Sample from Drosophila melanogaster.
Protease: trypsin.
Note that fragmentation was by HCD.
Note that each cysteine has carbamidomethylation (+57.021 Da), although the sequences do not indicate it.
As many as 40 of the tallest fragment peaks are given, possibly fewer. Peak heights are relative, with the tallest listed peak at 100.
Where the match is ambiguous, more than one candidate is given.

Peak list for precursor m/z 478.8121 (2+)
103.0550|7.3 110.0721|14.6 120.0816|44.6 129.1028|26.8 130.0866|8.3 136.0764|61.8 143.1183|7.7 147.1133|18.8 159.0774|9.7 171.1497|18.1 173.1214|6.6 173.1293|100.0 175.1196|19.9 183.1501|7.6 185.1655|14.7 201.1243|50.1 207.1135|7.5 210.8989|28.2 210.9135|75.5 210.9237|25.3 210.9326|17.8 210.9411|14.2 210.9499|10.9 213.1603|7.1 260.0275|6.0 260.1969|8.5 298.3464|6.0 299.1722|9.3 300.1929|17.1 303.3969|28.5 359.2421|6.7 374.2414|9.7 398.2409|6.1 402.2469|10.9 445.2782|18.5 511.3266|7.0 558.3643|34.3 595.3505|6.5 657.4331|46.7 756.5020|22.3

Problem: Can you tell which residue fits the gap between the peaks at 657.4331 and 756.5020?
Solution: The interval measures 99.0689 and matches valine (V), residue mass 99.0684.

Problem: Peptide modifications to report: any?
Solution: No.

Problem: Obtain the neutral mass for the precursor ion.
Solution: Neutral mass = 2 × (m/z − 1.00728) = 955.610 Da.

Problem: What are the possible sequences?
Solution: SLVVLANIK, very high

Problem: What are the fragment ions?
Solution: 129.10 y1-18 | 130.09 y1-17 | 147.11 y1 | 173.13 a2 | 201.12 b2 | 260.20 y2 | 299.17 int LAN | 300.19 b3 | 374.24 y3 | 398.24 int VLAN | 445.28 y4 | 558.36 y5 | 657.43 y6 | 756.50 y7

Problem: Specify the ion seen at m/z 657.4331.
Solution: The peak at m/z 657.4331 belongs to y6, i.e. the last 6 residues (VLANIK), charge 1+.

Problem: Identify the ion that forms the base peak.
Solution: That's a2 at m/z 173.1293, in other words the first 2 residues (SL), charge 1+, minus CO.

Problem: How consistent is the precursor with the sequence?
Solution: m/z calculated: 478.8106. Resulting error: +3.2 ppm.

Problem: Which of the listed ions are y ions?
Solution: y1, y2, y3, y4, y5, y6 and y7.